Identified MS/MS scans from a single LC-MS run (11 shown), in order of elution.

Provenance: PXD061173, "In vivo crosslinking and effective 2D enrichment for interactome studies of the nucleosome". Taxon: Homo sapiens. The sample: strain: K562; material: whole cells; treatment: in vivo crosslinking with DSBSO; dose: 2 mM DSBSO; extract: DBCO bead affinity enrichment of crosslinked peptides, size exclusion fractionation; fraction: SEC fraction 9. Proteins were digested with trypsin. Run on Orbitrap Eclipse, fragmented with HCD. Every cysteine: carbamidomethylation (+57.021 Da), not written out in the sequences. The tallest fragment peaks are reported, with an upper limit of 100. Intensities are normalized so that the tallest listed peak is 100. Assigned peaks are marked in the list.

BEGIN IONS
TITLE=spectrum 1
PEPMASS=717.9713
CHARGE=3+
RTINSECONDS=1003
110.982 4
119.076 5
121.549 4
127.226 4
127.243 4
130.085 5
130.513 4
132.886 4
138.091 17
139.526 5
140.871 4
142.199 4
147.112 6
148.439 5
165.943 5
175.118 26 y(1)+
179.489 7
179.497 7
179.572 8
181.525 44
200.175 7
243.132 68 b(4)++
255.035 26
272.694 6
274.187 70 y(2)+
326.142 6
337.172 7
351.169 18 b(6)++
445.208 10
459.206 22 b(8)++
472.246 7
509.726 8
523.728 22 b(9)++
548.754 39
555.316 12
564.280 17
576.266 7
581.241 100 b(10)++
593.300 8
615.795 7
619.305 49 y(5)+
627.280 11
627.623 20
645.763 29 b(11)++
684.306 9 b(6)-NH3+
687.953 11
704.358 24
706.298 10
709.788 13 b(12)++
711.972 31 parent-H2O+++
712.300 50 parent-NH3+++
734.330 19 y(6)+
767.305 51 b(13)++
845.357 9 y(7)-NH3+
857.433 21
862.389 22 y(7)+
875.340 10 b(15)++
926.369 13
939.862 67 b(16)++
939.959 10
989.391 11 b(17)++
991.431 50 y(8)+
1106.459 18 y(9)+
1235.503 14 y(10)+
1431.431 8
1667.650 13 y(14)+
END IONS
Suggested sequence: RRGDSESEEDEQDSEEVR
ID confidence: secure, 99%
Competing matches: none in contention
Monoisotopic mass: 2150.8948 Da; Matched intensity: 64%; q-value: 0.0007; Protein's organism: Homo sapiens; Order not shown by the fragments: R1-D4, S5-E6, S7-E8, S14-E15

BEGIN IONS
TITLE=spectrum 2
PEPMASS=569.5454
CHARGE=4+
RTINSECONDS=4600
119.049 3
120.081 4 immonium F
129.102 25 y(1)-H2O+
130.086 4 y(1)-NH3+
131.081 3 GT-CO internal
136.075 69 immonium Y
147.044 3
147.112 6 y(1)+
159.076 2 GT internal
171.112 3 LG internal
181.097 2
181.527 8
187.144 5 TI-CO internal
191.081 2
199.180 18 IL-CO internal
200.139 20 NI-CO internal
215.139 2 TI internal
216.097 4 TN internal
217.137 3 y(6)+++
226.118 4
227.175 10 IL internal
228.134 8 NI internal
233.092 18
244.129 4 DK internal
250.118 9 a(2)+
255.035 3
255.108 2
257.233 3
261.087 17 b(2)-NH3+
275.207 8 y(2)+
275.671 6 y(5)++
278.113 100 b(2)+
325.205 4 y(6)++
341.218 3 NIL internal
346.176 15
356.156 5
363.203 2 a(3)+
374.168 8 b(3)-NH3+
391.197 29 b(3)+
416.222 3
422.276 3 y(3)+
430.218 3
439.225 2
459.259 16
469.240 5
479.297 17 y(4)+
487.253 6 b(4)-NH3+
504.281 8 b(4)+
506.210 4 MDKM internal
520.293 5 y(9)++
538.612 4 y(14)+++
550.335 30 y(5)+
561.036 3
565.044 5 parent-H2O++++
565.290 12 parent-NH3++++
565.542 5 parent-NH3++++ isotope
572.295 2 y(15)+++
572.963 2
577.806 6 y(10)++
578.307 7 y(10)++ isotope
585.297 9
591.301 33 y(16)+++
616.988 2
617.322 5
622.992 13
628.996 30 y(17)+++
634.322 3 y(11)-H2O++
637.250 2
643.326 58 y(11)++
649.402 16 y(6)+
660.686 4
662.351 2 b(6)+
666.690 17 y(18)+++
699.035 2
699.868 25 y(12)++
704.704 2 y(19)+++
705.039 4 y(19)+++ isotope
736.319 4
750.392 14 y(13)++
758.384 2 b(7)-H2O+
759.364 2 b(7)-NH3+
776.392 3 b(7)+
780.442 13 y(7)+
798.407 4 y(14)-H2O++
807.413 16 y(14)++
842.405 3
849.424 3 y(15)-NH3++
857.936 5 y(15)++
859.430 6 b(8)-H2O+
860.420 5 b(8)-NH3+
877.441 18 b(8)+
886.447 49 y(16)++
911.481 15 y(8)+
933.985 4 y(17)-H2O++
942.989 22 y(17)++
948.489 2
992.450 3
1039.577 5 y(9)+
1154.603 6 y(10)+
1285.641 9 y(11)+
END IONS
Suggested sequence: YNILGTNTIMDKMMVAGFKK
ID confidence: secure, 99%
Competing matches: none in contention
Monoisotopic mass: 2274.1575 Da; Matched intensity: 85%; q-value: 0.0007; Protein's organism: Homo sapiens; Order not shown by the fragments: none

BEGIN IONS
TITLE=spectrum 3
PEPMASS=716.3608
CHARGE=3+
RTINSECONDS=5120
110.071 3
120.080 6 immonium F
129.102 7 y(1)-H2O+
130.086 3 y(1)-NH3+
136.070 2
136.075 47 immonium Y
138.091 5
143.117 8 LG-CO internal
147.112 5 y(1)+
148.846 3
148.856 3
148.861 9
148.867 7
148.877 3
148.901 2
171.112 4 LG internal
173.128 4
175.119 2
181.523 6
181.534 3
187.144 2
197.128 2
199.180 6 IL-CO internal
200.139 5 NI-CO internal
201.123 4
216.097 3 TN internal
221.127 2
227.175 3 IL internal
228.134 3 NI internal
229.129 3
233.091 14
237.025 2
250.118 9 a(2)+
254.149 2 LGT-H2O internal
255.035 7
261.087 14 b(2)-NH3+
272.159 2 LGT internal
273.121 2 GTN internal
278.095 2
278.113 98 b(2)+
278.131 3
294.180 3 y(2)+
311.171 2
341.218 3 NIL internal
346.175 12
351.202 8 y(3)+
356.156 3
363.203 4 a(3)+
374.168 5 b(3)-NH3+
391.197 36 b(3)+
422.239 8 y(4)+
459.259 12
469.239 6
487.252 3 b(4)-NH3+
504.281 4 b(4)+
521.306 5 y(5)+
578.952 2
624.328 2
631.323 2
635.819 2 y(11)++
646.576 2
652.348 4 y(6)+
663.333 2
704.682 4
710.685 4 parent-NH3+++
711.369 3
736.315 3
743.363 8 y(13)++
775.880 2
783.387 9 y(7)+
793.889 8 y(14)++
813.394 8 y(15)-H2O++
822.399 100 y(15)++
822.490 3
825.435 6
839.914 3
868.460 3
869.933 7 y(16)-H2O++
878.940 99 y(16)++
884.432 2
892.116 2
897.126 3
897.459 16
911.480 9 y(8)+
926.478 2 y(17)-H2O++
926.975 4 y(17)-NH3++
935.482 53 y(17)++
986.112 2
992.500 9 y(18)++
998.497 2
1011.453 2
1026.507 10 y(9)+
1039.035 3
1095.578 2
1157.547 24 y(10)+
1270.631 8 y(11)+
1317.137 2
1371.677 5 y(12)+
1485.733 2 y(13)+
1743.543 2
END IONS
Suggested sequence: YNILGTNTIMDKMMVAGFK
ID confidence: secure, 99%
Competing matches: none in contention
Monoisotopic mass: 2146.0625 Da; Matched intensity: 77%; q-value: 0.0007; Protein's organism: Homo sapiens; Order not shown by the fragments: none

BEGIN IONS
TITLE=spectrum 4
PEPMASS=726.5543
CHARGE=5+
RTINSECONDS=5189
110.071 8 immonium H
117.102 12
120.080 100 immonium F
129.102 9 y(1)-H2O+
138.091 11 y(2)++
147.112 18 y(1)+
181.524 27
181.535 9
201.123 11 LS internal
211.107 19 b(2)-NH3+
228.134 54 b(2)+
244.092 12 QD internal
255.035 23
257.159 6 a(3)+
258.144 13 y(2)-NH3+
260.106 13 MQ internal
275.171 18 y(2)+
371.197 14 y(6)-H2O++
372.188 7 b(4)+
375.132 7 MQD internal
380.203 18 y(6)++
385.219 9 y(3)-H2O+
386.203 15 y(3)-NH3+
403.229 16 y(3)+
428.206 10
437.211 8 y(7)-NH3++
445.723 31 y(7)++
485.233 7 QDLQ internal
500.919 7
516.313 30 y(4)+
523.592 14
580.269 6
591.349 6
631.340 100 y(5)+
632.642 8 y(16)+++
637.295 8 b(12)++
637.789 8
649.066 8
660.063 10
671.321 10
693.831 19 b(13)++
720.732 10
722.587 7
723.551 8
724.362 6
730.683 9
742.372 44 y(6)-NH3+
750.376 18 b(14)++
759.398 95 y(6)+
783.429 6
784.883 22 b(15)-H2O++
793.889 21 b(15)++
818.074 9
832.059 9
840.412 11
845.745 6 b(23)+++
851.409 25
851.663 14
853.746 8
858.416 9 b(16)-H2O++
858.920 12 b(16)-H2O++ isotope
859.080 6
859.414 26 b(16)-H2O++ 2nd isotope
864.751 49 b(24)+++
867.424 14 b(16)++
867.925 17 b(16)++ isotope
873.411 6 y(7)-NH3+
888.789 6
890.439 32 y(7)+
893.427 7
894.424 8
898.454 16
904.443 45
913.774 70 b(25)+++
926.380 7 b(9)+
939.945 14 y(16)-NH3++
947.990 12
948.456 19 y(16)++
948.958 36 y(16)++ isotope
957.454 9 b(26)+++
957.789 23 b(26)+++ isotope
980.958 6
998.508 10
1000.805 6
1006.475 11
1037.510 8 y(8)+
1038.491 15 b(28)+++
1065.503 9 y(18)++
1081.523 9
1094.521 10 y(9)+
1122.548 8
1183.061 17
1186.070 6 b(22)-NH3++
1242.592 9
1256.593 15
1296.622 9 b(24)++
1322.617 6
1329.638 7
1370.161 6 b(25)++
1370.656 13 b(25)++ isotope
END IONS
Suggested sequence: VQGSCEGAHPHLLLSFPYGHLSFGFMQDLQQK
ID confidence: secure, 99%
Competing matches: none in contention
Monoisotopic mass: 3627.7391 Da; Matched intensity: 72%; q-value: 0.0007; Protein's organism: Homo sapiens; Order not shown by the fragments: V1-Q2, G3-S4, C5-H9, P10-L12, P17-F23

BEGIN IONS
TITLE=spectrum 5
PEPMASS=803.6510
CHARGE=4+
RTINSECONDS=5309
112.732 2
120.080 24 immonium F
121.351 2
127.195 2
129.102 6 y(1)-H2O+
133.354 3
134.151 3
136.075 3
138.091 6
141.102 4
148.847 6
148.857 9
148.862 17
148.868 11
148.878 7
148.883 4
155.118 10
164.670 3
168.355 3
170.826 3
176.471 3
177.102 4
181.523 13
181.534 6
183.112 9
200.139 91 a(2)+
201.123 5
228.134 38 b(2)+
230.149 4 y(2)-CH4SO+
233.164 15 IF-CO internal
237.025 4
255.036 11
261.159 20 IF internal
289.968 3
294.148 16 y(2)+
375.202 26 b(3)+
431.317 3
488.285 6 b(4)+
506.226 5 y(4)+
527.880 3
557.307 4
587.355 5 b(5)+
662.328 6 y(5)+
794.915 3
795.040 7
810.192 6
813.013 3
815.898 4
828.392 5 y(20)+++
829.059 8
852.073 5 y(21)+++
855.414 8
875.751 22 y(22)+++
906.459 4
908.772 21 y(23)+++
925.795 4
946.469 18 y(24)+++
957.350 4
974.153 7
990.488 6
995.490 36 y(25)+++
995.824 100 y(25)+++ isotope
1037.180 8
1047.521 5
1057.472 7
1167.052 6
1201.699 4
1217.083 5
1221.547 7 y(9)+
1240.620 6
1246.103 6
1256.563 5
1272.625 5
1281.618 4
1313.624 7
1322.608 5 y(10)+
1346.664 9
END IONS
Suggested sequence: NIFLVAATLRPETMFGQTNCWVRPDM[Oxidation]K
ID confidence: probable, 90%
Competing matches: none in contention
Monoisotopic mass: 3210.5777 Da; Matched intensity: 61%; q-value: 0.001; Protein's organism: Homo sapiens; Order not shown by the fragments: N1-I2, T8-Q17, N19-V22, P24-D25, M26-K27

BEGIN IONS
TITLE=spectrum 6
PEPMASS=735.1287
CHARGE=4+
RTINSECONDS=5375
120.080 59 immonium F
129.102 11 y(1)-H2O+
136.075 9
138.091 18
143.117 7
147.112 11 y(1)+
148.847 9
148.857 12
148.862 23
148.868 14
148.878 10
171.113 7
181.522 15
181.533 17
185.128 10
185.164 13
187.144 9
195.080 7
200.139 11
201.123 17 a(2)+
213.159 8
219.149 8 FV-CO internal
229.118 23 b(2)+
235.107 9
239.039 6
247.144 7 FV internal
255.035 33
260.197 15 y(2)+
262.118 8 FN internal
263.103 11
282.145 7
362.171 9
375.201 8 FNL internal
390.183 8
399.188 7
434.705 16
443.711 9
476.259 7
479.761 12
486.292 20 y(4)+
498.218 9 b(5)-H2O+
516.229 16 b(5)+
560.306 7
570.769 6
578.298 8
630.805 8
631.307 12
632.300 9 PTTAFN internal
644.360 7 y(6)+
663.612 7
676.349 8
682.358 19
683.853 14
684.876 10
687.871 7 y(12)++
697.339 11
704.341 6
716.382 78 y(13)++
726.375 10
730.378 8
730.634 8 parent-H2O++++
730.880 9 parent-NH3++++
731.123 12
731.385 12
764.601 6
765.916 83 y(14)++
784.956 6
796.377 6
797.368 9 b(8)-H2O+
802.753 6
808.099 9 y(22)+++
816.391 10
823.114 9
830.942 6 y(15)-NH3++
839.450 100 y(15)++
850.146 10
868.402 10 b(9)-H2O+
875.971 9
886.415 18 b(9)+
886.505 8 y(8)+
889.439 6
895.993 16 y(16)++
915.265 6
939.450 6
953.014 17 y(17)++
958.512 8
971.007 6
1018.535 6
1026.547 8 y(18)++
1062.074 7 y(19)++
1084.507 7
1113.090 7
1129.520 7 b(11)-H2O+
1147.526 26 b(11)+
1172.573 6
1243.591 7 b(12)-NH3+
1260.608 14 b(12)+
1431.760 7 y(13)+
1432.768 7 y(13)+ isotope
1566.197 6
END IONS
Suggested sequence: VEGTEPTTAFNLFVGNLNFNKSAPELK
ID confidence: secure, 99%
Competing matches: none in contention
Monoisotopic mass: 2936.4920 Da; Matched intensity: 53%; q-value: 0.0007; Protein's organism: Homo sapiens; Order not shown by the fragments: V1-E2, G3-E5, P6-T8, N16-F19, N20-K21, S22-A23, P24-E25

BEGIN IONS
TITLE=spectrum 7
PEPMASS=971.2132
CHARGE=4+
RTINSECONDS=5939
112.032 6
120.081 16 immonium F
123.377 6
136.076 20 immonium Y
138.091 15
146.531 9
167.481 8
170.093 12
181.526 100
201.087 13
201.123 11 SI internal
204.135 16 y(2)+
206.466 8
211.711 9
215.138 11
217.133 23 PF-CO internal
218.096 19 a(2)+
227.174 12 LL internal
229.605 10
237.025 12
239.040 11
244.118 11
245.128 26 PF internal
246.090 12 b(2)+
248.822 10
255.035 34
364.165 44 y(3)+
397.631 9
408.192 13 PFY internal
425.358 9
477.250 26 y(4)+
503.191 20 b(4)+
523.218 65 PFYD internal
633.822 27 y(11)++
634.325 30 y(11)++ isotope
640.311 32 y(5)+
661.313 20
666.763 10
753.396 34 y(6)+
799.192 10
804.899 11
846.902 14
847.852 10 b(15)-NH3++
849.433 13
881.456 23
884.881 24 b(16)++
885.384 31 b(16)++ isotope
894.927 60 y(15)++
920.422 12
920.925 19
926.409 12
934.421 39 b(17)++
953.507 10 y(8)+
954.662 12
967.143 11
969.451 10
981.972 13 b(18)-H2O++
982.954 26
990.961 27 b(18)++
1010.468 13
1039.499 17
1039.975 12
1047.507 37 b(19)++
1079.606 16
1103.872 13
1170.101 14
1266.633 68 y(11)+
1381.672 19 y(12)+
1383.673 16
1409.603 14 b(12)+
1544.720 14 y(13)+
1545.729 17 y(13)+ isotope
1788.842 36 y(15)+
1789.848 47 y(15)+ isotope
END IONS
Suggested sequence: NMQEPIALHEMDTSNGVLLPFYDPDTSIIYLCGK
ID confidence: probable, 90%
Competing matches: none in contention
Monoisotopic mass: 3880.8362 Da; Matched intensity: 60%; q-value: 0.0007; Protein's organism: Homo sapiens; Order not shown by the fragments: N1-M2, Q3-E4, P5-D12, T13-G16, P20-F21, P24-T26, S27-I28, G33-K34

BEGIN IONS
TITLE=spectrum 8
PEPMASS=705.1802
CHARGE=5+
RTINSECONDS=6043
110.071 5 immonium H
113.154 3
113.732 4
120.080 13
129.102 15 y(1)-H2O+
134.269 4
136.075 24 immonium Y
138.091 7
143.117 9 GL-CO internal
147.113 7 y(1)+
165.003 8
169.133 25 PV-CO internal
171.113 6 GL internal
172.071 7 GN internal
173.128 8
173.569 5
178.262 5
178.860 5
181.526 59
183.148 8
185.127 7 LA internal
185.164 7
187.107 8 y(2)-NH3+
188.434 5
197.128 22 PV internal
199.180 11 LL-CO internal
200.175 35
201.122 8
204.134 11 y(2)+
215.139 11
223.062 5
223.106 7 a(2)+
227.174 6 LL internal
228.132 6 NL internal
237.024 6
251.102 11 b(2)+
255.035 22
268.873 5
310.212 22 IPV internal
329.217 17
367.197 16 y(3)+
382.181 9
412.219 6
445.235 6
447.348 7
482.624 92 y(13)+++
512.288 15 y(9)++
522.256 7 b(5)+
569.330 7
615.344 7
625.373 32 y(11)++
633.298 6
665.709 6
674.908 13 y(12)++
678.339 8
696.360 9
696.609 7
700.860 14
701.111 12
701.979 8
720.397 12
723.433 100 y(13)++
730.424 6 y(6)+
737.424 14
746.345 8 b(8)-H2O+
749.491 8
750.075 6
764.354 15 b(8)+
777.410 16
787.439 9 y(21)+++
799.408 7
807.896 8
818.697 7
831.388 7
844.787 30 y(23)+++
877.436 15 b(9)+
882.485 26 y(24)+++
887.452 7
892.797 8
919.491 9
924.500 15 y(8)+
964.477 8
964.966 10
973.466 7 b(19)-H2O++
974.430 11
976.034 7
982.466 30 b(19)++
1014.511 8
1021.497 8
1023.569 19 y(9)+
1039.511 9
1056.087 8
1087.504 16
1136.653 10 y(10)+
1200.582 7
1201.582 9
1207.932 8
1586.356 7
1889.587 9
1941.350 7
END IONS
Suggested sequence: YSTGLAGNLLGDLHYTTEGIPVLIVGHHILYGK
ID confidence: secure, 99%
Competing matches: none in contention
Monoisotopic mass: 3520.8718 Da; Matched intensity: 53%; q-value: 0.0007; Protein's organism: Homo sapiens; Order not shown by the fragments: Y1-S2, T3-L5, A6-N8, G11-D12, L13-G19, G26-H27, H28-L30

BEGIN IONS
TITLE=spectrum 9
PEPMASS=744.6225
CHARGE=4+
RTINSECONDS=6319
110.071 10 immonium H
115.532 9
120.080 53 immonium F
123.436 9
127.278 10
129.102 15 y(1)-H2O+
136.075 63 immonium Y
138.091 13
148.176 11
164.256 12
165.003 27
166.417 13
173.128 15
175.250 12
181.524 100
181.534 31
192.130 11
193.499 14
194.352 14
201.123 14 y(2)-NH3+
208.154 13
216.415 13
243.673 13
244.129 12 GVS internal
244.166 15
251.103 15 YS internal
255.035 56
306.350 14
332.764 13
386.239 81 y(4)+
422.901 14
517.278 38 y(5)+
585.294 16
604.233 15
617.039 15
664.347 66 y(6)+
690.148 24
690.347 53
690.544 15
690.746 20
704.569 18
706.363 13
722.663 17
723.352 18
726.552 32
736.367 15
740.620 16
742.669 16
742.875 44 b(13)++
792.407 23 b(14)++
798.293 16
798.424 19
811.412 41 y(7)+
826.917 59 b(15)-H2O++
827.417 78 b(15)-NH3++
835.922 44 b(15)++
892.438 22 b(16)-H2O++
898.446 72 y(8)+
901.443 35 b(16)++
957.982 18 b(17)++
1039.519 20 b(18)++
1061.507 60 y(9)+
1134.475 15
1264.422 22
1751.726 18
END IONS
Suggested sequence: TEHKLEITM[Oxidation]LSQGVSMLYSFFMPAAK
ID confidence: probable, 90%
Competing matches: none in contention
Monoisotopic mass: 2974.4643 Da; Matched intensity: 51%; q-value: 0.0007; Protein's organism: Homo sapiens; Order not shown by the fragments: T1-G13, P23-K26

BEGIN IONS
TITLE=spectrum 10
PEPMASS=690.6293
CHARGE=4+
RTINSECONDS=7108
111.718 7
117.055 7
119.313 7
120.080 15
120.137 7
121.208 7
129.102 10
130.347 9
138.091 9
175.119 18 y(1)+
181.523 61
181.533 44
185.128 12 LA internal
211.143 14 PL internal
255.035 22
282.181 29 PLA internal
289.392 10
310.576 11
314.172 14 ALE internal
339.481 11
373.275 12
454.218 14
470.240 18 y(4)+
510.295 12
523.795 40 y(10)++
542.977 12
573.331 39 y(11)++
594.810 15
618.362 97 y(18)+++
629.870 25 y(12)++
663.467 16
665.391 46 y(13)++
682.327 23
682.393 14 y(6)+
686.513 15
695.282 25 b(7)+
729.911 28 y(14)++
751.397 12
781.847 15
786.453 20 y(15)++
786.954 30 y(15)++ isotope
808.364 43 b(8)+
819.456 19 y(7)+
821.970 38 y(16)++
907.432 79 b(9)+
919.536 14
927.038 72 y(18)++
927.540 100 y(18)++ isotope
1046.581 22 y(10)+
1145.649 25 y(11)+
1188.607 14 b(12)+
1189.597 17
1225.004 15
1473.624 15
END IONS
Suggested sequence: GPAPDPCLVPLALEALVGAVHVLHASR
ID confidence: secure, 98%
Competing matches: none in contention
Monoisotopic mass: 2758.4952 Da; Matched intensity: 67%; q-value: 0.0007; Protein's organism: Homo sapiens; Order not shown by the fragments: G1-C7, P10-L11, G18-V20, V22-L23, H24-S26

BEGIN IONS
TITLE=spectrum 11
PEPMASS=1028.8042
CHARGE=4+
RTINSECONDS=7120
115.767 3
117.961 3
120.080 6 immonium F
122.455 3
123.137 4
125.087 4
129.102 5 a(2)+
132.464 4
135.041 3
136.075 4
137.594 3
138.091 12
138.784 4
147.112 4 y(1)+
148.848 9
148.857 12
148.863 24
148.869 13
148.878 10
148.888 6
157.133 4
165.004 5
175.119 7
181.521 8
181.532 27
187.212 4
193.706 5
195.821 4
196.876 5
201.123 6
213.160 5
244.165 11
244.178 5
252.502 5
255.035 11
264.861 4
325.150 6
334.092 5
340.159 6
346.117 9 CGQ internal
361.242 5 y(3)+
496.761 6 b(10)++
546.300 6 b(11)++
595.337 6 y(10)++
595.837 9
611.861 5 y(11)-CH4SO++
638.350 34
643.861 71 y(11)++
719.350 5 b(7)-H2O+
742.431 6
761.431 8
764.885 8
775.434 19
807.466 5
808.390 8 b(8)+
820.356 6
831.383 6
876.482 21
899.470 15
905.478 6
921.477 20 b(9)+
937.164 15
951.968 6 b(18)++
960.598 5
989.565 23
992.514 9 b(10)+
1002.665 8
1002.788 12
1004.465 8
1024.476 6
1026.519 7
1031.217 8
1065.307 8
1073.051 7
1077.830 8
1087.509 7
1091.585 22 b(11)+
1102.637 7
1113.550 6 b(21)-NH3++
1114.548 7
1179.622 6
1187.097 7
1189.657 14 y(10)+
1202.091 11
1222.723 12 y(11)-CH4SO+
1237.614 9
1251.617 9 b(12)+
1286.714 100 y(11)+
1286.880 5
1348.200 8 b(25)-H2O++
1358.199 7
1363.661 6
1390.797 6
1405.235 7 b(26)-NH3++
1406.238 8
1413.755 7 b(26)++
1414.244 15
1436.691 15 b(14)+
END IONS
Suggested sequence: GVDHLTNAIAVCGQPQQLLQVLQQTLPPPVFQM[Oxidation]LLTK
ID confidence: probable, 90%
Competing matches: none in contention
Monoisotopic mass: 4111.1962 Da; Matched intensity: 38%; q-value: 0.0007; Protein's organism: Homo sapiens; Order not shown by the fragments: G1-A8, G13-Q14, P15-L18, L19-L26, P28-L34, L35-T36